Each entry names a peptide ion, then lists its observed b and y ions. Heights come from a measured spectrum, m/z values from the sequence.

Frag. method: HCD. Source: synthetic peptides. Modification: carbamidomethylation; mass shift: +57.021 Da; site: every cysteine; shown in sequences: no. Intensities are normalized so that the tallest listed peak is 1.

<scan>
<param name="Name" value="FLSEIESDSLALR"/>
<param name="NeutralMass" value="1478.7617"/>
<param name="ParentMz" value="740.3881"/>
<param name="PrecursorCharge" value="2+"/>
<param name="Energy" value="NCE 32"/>
<mz_values>175.119 261.160 288.203 348.192 359.240 472.324 477.234 559.356 590.318 674.383 761.415 890.458 1003.542 1132.584 1219.616 1332.701</mz_values>
<intensity_values>0.13 0.35 0.05 0.10 0.09 0.04 0.12 0.31 0.02 0.12 0.58 1.00 0.53 0.24 0.96 0.04</intensity_values>
<assignment>"y1" "b2" "y2" "b3" "y3" "y4" "b4" "y5" "b5" "y6" "y7" "y8" "y9" "y10" "y11" "y12"</assignment>
</scan>

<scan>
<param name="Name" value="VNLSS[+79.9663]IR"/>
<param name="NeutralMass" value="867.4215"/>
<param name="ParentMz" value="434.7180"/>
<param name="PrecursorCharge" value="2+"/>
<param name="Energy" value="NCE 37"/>
<mz_values>175.119 214.119 288.203 455.201 542.233 769.360</mz_values>
<intensity_values>1.00 0.53 0.48 0.04 0.04 0.04</intensity_values>
<assignment>"y1" "b2" "y2" "y3" "y4" "y6"</assignment>
</scan>

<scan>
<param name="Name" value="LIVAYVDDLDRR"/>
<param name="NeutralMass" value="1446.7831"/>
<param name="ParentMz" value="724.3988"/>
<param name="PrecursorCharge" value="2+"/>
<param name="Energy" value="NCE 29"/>
<mz_values>175.119 227.175 326.244 331.220 397.281 444.730 526.262 559.331 560.344 561.781 611.315 659.413 667.857 674.358 774.440 789.385 888.453 889.467 1051.517 1117.578 1122.554 1221.622 1273.679</mz_values>
<intensity_values>0.44 0.66 0.34 1.00 0.28 0.03 0.08 0.28 0.26 0.18 0.60 0.11 0.14 0.38 0.08 0.07 0.07 0.12 0.11 0.11 0.12 0.14 0.10</intensity_values>
<assignment>"y1" "b2" "b3" "y2" "b4" "y7^2" "y8^2" "y4" "b5" "y9^2" "y10^2" "b6" "y11^2" "y5" "b7" "y6" "y7" "b8" "y8" "b10" "y9" "y10" "b11"</assignment>
</scan>

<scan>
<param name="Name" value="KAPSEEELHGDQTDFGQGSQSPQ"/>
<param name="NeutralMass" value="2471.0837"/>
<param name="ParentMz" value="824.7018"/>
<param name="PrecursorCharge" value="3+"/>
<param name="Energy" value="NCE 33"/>
<mz_values>147.076 200.139 244.129 331.161 597.275 661.305 769.342 771.352 842.876 871.387 884.436 935.422 963.927 1007.443 1021.495 1071.472 1114.988 1193.543</mz_values>
<intensity_values>0.11 0.04 1.00 0.15 0.02 0.02 0.08 0.02 0.03 0.03 0.03 0.04 0.02 0.03 0.03 0.02 0.02 0.01</intensity_values>
<assignment>"y1" "b2" "y2" "y3" "b11^2" "b12^2" "b14^2" "b7" "b15^2" "b16^2" "b8" "y9" "b18^2" "b19^2" "b9" "b20^2" "b21^2" "b11"</assignment>
</scan>